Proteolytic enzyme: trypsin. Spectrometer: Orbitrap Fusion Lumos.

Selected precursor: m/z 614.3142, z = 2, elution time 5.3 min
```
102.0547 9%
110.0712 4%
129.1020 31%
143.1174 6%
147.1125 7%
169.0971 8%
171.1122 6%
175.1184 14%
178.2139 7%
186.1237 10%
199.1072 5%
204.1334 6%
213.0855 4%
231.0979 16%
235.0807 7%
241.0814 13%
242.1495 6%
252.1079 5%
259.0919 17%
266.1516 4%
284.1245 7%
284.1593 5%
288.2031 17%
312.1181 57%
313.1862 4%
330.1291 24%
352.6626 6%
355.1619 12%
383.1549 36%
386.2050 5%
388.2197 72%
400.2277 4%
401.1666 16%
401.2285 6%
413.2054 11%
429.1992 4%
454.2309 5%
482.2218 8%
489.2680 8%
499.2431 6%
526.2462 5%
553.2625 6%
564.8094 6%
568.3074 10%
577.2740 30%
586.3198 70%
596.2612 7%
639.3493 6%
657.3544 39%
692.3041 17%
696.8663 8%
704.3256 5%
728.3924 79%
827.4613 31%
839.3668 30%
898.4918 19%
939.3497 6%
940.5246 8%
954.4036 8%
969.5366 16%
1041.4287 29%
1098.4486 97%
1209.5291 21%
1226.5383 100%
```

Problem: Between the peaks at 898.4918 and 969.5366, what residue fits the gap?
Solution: The residue mass of alanine (A) is 71.0371, which matches the gap of 71.0448.

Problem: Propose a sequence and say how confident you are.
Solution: EEAAVAAPTPSGK [0.99]

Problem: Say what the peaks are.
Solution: 147.1125 y1 | 204.1334 y2 | 388.2197 y4 | 489.2680 y5 | 586.3198 y6 | 657.3544 y7 | 728.3924 y8 | 827.4613 y9 | 898.4918 y10 | 969.5366 y11 | 259.0919 b2 | 330.1291 b3 | 401.1666 b4 | 129.1020 y1-H2O | 186.1237 y2-H2O | 568.3074 y6-H2O | 639.3493 y7-H2O | 241.0814 b2-H2O | 312.1181 b3-H2O | 383.1549 b4-H2O | 482.2218 b5-H2O | 553.2625 b6-H2O | 102.0547 a1 | 231.0979 a2 | 143.1174 AV-CO internal | 169.0971 AP internal | 171.1122 AV internal | 199.1072 PT internal | 242.1495 AAV internal | 313.1862 AAVA internal

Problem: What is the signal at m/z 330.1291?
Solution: Peak m/z 330.1291 -> b3: the first 3 residues (EEA), charge 1+.

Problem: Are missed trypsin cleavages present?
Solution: Zero missed sites.